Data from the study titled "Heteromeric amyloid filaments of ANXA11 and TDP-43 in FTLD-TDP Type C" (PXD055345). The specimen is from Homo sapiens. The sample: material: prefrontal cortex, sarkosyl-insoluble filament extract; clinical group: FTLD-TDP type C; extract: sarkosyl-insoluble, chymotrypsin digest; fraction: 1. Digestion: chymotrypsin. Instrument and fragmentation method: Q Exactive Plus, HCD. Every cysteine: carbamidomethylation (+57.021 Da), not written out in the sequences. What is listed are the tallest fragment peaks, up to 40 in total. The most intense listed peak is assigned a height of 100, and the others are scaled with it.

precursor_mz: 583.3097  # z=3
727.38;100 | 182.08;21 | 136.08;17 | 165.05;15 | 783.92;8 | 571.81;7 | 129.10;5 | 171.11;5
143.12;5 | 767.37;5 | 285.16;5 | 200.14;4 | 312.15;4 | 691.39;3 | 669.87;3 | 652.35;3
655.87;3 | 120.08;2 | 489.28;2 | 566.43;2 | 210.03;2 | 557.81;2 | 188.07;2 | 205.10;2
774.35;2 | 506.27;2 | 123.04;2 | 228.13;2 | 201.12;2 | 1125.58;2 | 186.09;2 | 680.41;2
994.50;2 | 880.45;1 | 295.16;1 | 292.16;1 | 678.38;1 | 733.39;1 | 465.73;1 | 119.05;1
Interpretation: SVVRGCDRIVPVDIY 0.90
PTMs: only the fixed ones
Mass error: -0.8 ppm
Explained intensity: 66%
Backbone bonds with an ion: 6 of 14
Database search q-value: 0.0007
Protein match: NADH dehydrogenase [ubiquinone] iron-sulfur protein 7, mitochondrial (NDUFS7, O75251)
Protein positions: 165-179
Species: Homo sapiens
Interpreted peaks: 136.08 (immonium Y), 182.08 (y1), 295.16 (y2), 312.15 (internal PVD), 465.73 (b8++), 571.81 (b10++), 669.87 (b12++), 727.38 (b13++), 774.35 (b7), 783.92 (b14++), 1125.58 (b10-NH3)
Likely interfering peptide: VANLDYKVGW/2 at m/z 582.80, with 171.11 (b2), 205.10 (y1), 285.16 (b3), 489.28 (y4), 652.35 (y5), 767.37 (y6), 880.45 (y7), 994.50 (y8)